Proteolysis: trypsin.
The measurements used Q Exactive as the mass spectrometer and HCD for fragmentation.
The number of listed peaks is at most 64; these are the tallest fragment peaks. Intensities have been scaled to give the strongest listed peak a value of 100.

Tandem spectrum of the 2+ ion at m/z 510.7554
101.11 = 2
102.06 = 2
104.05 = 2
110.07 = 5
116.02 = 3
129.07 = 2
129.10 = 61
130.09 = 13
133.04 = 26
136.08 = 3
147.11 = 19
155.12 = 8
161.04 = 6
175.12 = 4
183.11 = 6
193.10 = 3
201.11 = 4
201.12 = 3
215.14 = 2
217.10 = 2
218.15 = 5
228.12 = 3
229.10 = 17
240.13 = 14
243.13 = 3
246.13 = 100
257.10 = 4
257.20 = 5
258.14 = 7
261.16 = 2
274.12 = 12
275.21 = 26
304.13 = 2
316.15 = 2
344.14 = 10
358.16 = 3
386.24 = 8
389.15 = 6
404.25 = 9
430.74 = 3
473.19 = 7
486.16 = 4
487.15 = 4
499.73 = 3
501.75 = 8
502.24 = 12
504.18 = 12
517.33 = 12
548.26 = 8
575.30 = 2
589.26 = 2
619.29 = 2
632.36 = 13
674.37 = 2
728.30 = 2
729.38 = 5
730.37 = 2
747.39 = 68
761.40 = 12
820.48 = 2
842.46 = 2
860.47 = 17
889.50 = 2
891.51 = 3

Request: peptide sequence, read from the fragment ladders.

The precursor's neutral mass is 1019.496 Da, given m/z 510.7554 and charge 2+.

y ladder, read from the C-terminal end, beginning with water plus a proton (19.018):
y1 147.11: +128.09 = K
y2 275.21: +128.10 = K
y3 404.25: +129.04 = E
y4 517.33: +113.08 = L/I
y5 632.36: +115.03 = D
y6 747.39: +115.03 = D
y7 860.47: +113.08 = L/I
MH+ - last y ion: 160.03 = C(+57.02)

b fragments, read from the N-terminus, starting with one proton (1.007):
b2 274.12: +273.11 = perhaps C(+57.02) + L/I, or S + W (order unknown)
b3 389.15: +115.03 = D
b4 504.18: +115.03 = D

Peptide: C[Carbamidomethyl]LDDIEKK | calculated mass: 1019.496 Da. These steps cannot tell L from I.

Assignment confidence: 99%
Peak annotations: y1 at 147.11, y2 at 275.21, y3 at 404.25, y4 at 517.33, y5 at 632.36, y6 at 747.39, y7 at 860.47, y7^2 at 430.74, b2 at 274.12, b3 at 389.15, b4 at 504.18, y1-H2O at 129.10, y1-NH3 at 130.09, y2-H2O at 257.20, y3-H2O at 386.24, y6-H2O at 729.38, y6-NH3 at 730.37, y7-H2O at 842.46, b4-H2O at 486.16, b6-H2O at 728.30, a1 at 133.04, a2 at 246.13, precursor-H2O^2 at 501.75, precursor-NH3^2 at 502.24, int(IE-CO) at 215.14, int(EK-H2O) at 240.13, int(IE) at 243.13, int(EK) at 258.14, int(LDD) at 344.14, int(DIE) at 358.16, int(DDIE) at 473.19, imm(K) at 101.11, imm(E) at 102.06